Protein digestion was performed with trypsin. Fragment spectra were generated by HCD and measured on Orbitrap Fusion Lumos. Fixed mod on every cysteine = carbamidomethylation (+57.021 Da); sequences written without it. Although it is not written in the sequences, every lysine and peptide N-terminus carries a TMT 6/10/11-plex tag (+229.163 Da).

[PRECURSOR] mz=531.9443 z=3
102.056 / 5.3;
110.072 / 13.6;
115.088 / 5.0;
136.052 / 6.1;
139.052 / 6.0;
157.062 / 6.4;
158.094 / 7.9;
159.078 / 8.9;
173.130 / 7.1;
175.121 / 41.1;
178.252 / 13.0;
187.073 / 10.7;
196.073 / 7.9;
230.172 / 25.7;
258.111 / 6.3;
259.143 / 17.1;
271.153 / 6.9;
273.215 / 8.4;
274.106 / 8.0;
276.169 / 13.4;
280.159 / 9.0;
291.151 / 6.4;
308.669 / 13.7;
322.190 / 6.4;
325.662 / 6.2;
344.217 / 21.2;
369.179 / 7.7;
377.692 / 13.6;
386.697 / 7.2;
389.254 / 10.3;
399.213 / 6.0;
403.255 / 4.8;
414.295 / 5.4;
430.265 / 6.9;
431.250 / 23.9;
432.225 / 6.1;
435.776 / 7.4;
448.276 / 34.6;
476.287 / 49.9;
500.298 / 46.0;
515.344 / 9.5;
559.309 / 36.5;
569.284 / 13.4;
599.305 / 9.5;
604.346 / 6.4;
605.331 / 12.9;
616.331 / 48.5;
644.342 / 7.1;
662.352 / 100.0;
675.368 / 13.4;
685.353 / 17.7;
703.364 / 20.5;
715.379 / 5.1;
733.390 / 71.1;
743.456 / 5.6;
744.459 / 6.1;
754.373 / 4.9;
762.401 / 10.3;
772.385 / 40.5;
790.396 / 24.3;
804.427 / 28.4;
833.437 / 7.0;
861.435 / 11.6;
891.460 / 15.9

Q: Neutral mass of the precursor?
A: M = (m/z − 1.00728) × 3 = 1592.811 Da.

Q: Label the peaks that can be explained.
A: {"175.12": "y(1)", "276.17": "y(2)", "389.25": "y(3)", "476.29": "y(4)", "605.33": "y(5)", "662.35": "y(6)", "733.39": "y(7)", "804.43": "y(8)", "891.46": "y(9)", "344.22": "b(1)", "431.25": "b(2)", "559.31": "b(3)", "616.33": "b(4)", "703.36": "b(5)", "790.40": "b(6)", "861.44": "b(7)", "158.09": "y(1)-NH3", "259.14": "y(2)-NH3", "644.34": "y(6)-H2O", "715.38": "y(7)-H2O", "599.31": "b(4)-NH3", "685.35": "b(5)-H2O", "772.39": "b(6)-H2O", "403.26": "a(2)", "675.37": "a(5)", "762.40": "a(6)", "833.44": "a(7)", "159.08": "SA internal", "187.07": "GE internal", "258.11": "AGE internal", "274.11": "GES internal", "102.06": "imm E", "230.17": "intact tag"}

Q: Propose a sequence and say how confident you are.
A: NSQGSSAAGESITR - 99%